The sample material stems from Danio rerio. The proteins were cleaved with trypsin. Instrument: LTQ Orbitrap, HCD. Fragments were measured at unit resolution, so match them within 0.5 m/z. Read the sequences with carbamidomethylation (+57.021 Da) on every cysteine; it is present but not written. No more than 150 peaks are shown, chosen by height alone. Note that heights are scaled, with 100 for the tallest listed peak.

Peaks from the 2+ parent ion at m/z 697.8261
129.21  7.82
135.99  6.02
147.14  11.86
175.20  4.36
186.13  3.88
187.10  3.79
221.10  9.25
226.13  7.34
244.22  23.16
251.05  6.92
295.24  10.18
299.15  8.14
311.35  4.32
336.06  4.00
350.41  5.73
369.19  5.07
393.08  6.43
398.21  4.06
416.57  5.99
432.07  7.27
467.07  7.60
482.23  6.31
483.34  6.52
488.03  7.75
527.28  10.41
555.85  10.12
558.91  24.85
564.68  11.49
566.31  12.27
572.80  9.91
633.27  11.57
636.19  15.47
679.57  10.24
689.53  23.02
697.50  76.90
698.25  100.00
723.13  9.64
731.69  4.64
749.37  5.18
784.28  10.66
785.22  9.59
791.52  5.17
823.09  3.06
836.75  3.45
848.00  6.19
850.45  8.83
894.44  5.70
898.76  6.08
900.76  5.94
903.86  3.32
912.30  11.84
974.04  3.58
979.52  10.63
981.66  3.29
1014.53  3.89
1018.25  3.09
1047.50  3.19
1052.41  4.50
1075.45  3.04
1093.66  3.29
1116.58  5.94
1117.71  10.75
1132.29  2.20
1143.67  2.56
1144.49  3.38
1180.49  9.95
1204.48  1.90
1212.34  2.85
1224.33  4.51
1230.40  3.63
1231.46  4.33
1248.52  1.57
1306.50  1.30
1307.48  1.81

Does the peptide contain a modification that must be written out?
None to report.

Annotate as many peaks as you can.
y1 +K: 147.14
y2 +P: 244.22
y6: 636.19
y7 +L: 749.37
y8 +T: 850.45
y9 +E: 979.52
y10 +N: 1093.66
y11 +S: 1180.49
b12: 1248.52
y1-H2O: 129.21
y2-H2O: 226.13
b5-H2O: 527.28
b12-NH3: 1231.46
a8: 894.44
imm Y: 135.99

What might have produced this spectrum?
* VDSNETLYGGDPK - firm

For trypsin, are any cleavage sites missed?
None present.